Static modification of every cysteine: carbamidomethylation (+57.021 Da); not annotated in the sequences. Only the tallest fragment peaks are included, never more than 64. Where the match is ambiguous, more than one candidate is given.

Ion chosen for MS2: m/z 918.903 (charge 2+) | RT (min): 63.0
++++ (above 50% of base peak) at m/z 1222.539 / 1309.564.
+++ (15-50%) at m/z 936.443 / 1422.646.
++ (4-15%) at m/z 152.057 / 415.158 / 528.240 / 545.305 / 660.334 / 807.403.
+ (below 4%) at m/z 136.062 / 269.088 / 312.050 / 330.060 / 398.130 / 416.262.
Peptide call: [+42.0106]-SGNNLSGNDEFDEQLR
Chance of being right: 0.99
Mods: acetylation on the N-terminus | Chemical formula: C74H113N23O32 | Bonds covered: 8 of 15 | Protein match: 17S U2 SnRNP complex component HTATSF1 (Htatsf1, Q8BGC0)
Peak assignments: 398.130 b4-NH3, 415.158 b4, 416.262 y3, 528.240 b5, 545.305 y4, 660.334 y5, 807.403 y6, 936.443 y7, 1222.539 y10, 1309.564 y11, 1422.646 y12

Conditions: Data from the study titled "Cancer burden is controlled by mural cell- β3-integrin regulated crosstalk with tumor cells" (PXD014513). organism=Mus musculus. The enzyme used for digestion was trypsin. The peptides were measured on Q Exactive Plus.